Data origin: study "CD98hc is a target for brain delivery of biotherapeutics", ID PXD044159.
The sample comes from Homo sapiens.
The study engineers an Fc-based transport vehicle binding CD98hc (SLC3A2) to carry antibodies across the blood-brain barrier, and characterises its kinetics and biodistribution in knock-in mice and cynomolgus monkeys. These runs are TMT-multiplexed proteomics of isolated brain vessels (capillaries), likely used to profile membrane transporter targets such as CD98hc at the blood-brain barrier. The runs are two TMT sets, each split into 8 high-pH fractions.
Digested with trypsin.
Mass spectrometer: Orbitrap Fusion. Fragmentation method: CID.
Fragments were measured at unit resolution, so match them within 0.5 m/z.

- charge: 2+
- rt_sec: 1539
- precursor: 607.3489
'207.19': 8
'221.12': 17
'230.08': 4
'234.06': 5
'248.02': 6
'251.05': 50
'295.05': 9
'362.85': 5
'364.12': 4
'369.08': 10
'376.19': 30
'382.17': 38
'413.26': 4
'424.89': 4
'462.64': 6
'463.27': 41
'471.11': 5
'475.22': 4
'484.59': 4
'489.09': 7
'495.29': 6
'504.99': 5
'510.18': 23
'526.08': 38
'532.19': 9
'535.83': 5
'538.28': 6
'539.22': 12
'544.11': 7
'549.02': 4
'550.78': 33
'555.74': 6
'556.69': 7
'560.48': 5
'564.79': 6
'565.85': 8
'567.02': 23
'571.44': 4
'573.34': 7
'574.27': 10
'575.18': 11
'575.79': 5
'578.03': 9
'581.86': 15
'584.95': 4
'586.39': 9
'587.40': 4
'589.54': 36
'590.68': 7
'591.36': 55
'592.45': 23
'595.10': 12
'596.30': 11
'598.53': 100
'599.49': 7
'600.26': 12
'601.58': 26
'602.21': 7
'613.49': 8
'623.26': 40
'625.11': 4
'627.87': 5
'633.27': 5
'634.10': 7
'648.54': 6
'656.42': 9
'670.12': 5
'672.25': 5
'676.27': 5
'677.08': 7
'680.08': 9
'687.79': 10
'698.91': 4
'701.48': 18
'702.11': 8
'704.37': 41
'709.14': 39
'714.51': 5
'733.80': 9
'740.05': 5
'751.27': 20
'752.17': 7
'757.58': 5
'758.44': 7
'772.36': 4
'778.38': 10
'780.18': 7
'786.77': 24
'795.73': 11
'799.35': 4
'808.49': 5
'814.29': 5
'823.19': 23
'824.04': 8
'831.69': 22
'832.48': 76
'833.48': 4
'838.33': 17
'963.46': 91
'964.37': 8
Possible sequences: {"LHMQLQSK[TMT6plex]": 0.99}
Modifications: a TMT 6/10/11-plex tag on K8
Molecular formula: C50[13C]4H93N14[15N]O14S
Calculated mass: 1212.6852 Da
Share of listed intensity explained: 49%
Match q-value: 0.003
From protein: Beta-soluble NSF attachment protein (NAPB, Q9H115)
Position in protein: 71-78
Species: Homo sapiens
Measured neutral mass: 1212.683 Da
Residues whose order the peaks leave open: none
Peak identities: parent-H2O++ = 598.53 | y6 = 963.46 | y5 = 832.48 | y3 = 591.36 | b2 = 251.05 | y2 = 463.27 | y4 = 704.37 | b5 = 623.26 | b3 = 382.17 | y7++ = 550.78 | y1 = 376.19 | b4 = 510.18 | y3 iso1 = 592.45 | b6 = 751.27 | b7 = 838.33 | y3-NH3 = 574.27 | y6 iso1 = 964.37 | y3-H2O = 573.34 | b6 iso1 = 752.17 | b3-H2O = 364.12 | y5 iso1 = 833.48